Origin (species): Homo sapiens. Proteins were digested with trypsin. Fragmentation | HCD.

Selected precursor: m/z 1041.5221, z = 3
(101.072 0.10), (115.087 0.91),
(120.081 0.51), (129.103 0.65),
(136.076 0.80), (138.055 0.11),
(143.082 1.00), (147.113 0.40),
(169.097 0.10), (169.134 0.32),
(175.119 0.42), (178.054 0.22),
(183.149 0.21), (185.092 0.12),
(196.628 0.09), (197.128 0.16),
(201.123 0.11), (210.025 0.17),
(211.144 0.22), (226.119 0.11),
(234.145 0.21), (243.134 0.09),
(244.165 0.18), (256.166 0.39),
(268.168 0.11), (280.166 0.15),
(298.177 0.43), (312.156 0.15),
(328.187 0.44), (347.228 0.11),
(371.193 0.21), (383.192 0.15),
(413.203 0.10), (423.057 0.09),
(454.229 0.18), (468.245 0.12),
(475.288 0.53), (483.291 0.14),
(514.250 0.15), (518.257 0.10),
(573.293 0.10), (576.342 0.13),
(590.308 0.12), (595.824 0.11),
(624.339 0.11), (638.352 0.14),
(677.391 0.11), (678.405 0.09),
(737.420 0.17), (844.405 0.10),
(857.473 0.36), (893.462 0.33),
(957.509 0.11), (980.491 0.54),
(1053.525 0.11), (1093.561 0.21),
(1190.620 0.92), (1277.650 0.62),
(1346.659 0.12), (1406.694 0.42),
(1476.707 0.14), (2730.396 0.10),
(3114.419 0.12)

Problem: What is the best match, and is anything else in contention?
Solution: [Carbamyl]-VIDPVTGKPC[Carbamidomethyl]AGTTYLESPLSSETTQLSK (0.99)

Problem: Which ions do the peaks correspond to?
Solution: 101.072 (imm Q), 115.087 (a1), 129.103 (y1-H2O), 136.076 (imm Y), 143.082 (b1), 147.113 (y1), 169.134 (internal PV-CO), 183.149 (internal PL-CO), 185.092 (internal SP), 197.128 (internal PV), 201.123 (internal VT), 211.144 (internal PL), 234.145 (y2), 243.134 (internal LE), 256.166 (b2), 280.166 (internal PVT-H2O), 298.177 (internal PVT), 312.156 (internal DPV), 347.228 (y3), 371.193 (b3), 413.203 (internal DPVT), 468.245 (b4), 475.288 (y4), 483.291 (internal PVTGK), 514.250 (internal PLSSE), 576.342 (y5), 595.824 (y11(2+)), 677.391 (y6), 893.462 (y8), 980.491 (y9), 1093.561 (y10), 1190.620 (y11), 1277.650 (y12), 1406.694 (y13)

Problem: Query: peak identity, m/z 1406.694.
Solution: That's y13 at m/z 1406.694, in other words the last 13 residues (ESPLSSETTQLSK), charge 1+.

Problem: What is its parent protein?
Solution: Small ribosomal subunit protein uS17m (MRPS17, Q9Y2R5), residues 91 to 119.